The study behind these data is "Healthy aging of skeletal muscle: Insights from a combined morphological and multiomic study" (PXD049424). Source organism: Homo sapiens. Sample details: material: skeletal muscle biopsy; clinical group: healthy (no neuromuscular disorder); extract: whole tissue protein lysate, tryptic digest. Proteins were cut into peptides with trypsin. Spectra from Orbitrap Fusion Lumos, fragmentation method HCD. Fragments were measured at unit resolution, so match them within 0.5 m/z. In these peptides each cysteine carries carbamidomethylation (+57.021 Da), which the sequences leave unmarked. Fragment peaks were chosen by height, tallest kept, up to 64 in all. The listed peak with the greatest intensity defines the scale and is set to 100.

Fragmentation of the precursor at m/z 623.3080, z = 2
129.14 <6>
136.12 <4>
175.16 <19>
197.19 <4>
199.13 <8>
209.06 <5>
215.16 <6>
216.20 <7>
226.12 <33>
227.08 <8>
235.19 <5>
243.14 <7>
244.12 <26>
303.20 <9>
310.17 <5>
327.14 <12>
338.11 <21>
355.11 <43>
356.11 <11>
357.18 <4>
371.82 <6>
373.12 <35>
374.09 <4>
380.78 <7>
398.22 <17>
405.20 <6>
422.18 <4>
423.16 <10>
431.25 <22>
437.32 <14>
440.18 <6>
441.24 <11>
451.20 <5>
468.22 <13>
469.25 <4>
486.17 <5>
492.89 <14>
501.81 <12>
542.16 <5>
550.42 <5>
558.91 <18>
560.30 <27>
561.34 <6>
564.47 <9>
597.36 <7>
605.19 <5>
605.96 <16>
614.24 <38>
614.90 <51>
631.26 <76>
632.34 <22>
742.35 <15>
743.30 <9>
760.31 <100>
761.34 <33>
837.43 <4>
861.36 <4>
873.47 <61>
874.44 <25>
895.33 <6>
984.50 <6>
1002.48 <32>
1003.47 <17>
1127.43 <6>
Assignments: 129.14 y1-H2O | 226.12 y2-H2O | 244.12 y2 | 373.12 y3 | 374.09 y3+i | 597.36 y5-H2O | 614.24 prec-H2O(2+) | 631.26 b6 | 632.34 b6+i | 873.47 b8 | 874.44 b8+i | 895.33 y8-H2O | 984.50 b9-H2O | 1002.48 b9 | 1003.47 b9+i
Peptide: QM[+15.9949]GGQLLEEPK
Reliability: 45%
Runners-up: LEENHELFSK (5%); something else (50%)
More than one sequence is compatible with the scan.
Neutral mass: 1244.601 Da